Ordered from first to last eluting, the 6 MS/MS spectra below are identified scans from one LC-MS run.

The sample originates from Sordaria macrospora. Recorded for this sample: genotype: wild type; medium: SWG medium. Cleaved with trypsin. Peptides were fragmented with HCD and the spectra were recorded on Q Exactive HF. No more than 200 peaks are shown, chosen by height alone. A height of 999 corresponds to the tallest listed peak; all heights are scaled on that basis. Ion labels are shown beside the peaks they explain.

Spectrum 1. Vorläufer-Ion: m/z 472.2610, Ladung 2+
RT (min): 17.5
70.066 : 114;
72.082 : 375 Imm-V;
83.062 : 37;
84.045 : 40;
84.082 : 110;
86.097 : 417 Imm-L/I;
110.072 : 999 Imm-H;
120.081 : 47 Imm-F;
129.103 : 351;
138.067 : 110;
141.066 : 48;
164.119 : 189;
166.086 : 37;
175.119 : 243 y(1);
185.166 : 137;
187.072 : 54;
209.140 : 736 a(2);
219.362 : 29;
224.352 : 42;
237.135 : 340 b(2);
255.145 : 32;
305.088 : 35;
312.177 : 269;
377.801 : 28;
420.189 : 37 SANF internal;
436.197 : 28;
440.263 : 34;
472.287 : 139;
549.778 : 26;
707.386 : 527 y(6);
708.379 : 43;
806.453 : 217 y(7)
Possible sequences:
* HVSANFIR (fairly confident)
Precursor error: +4.1 ppm
Matched intensity: 67%
Cleavages seen: 3 of 7
Observed mass: 942.507 Da
Residues whose order the peaks leave open: S3-I7

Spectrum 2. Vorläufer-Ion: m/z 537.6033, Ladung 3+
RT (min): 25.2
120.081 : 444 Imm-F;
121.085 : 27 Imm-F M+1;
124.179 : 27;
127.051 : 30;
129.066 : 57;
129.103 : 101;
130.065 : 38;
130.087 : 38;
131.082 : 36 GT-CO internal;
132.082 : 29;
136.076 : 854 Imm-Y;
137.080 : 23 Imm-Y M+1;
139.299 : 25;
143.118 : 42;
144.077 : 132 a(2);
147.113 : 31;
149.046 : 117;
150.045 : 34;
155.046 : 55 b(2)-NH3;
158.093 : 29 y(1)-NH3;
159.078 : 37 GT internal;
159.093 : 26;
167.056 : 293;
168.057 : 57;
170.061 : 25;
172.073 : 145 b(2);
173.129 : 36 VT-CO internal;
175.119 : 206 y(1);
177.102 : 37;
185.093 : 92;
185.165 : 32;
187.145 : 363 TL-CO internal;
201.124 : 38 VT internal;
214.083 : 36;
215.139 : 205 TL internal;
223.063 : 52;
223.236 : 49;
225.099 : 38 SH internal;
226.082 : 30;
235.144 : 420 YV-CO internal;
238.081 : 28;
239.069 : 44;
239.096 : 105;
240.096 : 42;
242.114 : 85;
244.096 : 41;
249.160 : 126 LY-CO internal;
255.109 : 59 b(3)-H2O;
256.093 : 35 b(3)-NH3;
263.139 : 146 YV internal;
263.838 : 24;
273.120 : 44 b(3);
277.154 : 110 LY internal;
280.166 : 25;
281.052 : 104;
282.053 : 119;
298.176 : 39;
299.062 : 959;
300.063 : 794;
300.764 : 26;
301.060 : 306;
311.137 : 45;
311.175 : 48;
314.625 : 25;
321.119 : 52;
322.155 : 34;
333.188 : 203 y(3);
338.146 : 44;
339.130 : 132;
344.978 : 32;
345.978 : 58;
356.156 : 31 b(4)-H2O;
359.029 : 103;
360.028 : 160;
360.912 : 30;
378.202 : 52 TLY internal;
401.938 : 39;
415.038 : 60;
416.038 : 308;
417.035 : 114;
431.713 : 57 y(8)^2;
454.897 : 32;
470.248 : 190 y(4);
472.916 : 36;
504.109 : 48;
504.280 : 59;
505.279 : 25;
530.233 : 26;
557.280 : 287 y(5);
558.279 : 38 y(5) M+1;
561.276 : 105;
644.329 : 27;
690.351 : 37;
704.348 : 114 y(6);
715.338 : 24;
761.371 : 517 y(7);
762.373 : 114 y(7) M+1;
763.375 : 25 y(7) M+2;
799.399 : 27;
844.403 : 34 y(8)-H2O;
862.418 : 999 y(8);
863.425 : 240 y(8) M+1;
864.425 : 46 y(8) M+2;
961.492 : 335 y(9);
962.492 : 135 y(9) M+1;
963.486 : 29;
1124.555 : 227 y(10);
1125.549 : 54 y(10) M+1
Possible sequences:
* NGTTLYVTGFSHGTR (confident)
Precursor error: +2.0 ppm
Matched intensity: 56%
Cleavages seen: 11 of 14
Observed mass: 1609.788 Da
Residues whose order the peaks leave open: N1-G2, T4-L5, G13-T14

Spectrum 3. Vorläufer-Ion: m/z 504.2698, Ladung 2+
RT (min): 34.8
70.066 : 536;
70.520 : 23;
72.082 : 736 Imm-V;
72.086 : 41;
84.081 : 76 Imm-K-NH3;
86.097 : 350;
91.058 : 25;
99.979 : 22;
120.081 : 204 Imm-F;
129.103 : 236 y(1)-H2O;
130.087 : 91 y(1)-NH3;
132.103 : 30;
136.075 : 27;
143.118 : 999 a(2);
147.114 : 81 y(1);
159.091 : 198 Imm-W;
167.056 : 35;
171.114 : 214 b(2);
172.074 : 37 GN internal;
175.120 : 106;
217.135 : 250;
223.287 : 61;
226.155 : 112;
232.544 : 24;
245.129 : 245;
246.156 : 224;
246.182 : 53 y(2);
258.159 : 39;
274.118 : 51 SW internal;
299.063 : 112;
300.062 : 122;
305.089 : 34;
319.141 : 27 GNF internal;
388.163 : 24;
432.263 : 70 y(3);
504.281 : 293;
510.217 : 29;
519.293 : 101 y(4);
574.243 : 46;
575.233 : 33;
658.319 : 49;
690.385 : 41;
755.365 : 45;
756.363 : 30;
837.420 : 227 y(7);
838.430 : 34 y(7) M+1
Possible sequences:
* AVGNFSWVK (confident)
Precursor error: +1.4 ppm
Matched intensity: 53%
Cleavages seen: 5 of 8
Observed mass: 1006.525 Da
Residues whose order the peaks leave open: A1-V2, G3-F5

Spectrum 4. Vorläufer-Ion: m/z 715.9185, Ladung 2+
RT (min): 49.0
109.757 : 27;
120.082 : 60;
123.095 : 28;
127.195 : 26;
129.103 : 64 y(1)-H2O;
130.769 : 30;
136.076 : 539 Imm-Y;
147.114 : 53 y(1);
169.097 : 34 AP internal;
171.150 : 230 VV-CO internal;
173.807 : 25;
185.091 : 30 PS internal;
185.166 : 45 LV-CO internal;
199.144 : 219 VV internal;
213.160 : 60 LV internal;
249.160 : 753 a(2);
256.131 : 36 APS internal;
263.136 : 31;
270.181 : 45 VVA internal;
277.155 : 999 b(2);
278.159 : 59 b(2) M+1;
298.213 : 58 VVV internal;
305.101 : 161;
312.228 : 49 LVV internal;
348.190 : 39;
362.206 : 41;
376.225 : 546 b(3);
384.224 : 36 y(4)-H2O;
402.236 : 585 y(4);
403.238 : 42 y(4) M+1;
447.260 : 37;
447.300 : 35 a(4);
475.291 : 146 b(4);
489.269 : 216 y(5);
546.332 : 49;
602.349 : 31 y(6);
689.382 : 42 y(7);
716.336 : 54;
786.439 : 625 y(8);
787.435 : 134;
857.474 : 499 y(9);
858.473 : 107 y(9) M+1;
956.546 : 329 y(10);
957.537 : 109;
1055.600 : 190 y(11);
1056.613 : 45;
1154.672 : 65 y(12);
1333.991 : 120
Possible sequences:
* YLVVVAPSLSPSAK (confident)
Precursor error: +3.1 ppm
Matched intensity: 87%
Cleavages seen: 10 of 13
Observed mass: 1429.822 Da
Residues whose order the peaks leave open: Y1-L2, P11-A13

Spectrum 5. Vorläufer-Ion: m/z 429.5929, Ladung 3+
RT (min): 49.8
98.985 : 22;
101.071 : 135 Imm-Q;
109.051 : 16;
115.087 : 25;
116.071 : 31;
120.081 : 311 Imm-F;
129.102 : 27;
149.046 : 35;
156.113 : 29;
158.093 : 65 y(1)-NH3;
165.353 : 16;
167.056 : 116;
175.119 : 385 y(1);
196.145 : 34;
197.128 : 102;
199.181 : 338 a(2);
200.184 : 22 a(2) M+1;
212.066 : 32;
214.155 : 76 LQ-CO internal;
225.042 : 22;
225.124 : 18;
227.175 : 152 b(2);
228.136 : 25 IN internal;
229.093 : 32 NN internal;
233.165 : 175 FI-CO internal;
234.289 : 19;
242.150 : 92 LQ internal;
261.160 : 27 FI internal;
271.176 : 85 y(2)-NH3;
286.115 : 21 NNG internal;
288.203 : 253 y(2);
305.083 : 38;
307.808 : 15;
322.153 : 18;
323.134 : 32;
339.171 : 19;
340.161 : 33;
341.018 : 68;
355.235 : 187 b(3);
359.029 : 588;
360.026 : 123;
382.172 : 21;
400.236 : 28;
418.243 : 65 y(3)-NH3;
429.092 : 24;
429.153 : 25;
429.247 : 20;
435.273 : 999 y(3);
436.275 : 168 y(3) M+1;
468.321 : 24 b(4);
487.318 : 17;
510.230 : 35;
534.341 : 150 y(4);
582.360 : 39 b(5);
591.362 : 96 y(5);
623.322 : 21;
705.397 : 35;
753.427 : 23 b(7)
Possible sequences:
* LLQINNGVFIR (confident)
Precursor error: +4.8 ppm
Matched intensity: 70%
Cleavages seen: 9 of 10
Observed mass: 1285.757 Da
Residues whose order the peaks leave open: none

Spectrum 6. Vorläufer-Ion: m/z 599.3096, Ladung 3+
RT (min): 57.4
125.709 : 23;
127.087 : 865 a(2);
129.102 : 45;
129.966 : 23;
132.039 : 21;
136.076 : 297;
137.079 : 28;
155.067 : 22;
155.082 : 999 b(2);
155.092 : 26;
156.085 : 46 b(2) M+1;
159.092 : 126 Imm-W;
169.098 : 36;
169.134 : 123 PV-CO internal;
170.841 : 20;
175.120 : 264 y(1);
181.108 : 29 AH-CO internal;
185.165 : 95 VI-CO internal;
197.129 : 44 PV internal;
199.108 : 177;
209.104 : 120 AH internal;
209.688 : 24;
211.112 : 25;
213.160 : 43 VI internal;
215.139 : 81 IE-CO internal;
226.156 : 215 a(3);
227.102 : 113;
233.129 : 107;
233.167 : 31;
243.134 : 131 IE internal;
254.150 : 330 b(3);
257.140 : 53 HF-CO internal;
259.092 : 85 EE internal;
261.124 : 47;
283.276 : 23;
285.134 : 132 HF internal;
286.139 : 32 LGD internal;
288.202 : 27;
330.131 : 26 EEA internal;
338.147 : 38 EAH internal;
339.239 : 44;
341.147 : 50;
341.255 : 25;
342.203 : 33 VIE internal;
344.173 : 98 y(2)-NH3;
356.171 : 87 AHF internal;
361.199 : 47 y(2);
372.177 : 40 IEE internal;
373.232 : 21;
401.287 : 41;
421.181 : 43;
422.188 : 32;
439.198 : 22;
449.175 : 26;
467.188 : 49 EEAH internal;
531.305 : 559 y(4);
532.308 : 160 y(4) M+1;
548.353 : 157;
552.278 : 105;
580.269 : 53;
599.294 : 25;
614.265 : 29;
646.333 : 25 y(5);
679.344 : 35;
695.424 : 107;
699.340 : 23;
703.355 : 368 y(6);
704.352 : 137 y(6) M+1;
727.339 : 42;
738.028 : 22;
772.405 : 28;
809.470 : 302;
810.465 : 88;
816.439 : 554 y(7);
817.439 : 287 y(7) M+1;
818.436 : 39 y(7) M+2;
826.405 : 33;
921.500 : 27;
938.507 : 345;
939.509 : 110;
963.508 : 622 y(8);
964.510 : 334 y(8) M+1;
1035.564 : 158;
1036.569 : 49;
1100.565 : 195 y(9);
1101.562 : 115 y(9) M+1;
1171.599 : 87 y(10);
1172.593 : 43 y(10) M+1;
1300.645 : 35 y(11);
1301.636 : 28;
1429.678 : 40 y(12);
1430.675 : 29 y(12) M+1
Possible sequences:
* GPVIEEAHFLGDGLWR (confident)
Precursor error: +0.9 ppm
Matched intensity: 71%
Cleavages seen: 13 of 15
Observed mass: 1794.907 Da
Residues whose order the peaks leave open: G1-P2, G13-L14